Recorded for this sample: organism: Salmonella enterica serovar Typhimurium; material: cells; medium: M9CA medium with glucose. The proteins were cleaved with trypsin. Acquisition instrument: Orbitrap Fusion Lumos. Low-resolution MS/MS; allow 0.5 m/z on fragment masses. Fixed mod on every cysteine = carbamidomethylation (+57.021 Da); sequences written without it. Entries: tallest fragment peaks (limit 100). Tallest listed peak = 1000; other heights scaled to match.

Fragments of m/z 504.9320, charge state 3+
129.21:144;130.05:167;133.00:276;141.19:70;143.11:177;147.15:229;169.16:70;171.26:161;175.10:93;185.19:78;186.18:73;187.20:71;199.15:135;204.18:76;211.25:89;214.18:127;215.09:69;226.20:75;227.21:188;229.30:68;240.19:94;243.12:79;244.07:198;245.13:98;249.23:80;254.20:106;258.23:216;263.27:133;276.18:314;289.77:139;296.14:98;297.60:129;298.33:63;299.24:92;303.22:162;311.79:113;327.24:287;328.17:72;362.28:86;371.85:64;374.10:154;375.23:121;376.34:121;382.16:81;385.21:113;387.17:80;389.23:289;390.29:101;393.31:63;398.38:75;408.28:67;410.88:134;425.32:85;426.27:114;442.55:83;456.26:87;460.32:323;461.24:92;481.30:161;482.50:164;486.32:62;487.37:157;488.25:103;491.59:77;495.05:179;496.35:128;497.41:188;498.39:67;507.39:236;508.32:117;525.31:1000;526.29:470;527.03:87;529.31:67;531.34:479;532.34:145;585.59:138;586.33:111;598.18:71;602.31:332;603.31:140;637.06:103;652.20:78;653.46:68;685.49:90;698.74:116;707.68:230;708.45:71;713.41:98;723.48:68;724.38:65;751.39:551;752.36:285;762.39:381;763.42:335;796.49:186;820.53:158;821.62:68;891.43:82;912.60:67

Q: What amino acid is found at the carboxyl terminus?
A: Lysine (K)

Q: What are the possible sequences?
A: VARPTPECAAALEK
Match probability: 0.99

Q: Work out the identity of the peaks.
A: 143.11 is a2, 147.15 is y1, 263.27 is b5(2+), 276.18 is y2, 299.24 is a3, 311.79 is b6(2+), 327.24 is b3, 382.16 is y7(2+), 389.23 is y3, 390.29 is y3+i, 456.26 is b8(2+), 460.32 is y4, 461.24 is y4+i, 495.05 is y9(2+), 525.31 is b5, 526.29 is b5+i, 531.34 is y5, 532.34 is y5+i, 602.31 is y6, 603.31 is y6+i, 751.39 is b7, 752.36 is b7+i, 762.39 is y7, 891.43 is y8